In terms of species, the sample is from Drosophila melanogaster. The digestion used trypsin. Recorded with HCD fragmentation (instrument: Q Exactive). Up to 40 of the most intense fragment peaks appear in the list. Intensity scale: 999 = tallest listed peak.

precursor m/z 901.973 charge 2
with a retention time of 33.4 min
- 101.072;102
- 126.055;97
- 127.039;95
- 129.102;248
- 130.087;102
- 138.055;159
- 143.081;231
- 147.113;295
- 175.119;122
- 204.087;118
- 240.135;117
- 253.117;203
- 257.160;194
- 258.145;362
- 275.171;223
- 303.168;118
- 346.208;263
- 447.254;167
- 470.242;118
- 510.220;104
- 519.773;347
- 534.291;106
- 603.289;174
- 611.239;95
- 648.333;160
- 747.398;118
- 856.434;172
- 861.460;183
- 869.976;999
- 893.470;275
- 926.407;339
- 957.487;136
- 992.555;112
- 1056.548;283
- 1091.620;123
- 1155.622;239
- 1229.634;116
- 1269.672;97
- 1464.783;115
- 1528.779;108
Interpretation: RVEM(+15.99)APGVTVVNSTAQK (0.99)
Elemental formula: C75H131N23O26S; Theoretical neutral mass: 1801.9356 Da; Explained intensity: 73%; Bond coverage: 10 of 16; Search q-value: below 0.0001; Source protein: Large ribosomal subunit protein uL6 (RpL9, P50882); Residues: 123-139; Species: Drosophila melanogaster; Residues whose order the peaks leave open: R1-A5, P6-V8
Labelled peaks:
- 101.072;102 [Imm-Q]
- 126.055;97 [?]
- 127.039;95 [?]
- 129.102;248 [y1-H2O]
- 130.087;102 [y1-NH3]
- 138.055;159 [?]
- 143.081;231 [?]
- 147.113;295 [y1]
- 175.119;122 [?]
- 204.087;118 [?]
- 240.135;117 [?]
- 253.117;203 [?]
- 257.160;194 [y2-H2O]
- 258.145;362 [y2-NH3]
- 275.171;223 [y2]
- 303.168;118 [?]
- 346.208;263 [y3]
- 447.254;167 [y4]
- 470.242;118 [b9-H2O++]
- 510.220;104 [?]
- 519.773;347 [b10-H2O++]
- 534.291;106 [y5]
- 603.289;174 [b5]
- 611.239;95 [?]
- 648.333;160 [y6]
- 747.398;118 [y7]
- 856.434;172 [b8]
- 861.460;183 [?]
- 869.976;999 [precursor-CH4SO++]
- 893.470;275 [precursor-NH3++]
- 926.407;339 [?]
- 957.487;136 [b9]
- 992.555;112 [b10-CH4SO]
- 1056.548;283 [b10]
- 1091.620;123 [b11-CH4SO]
- 1155.622;239 [b11]
- 1229.634;116 [?]
- 1269.672;97 [b12]
- 1464.783;115 [b15-CH4SO]
- 1528.779;108 [b15]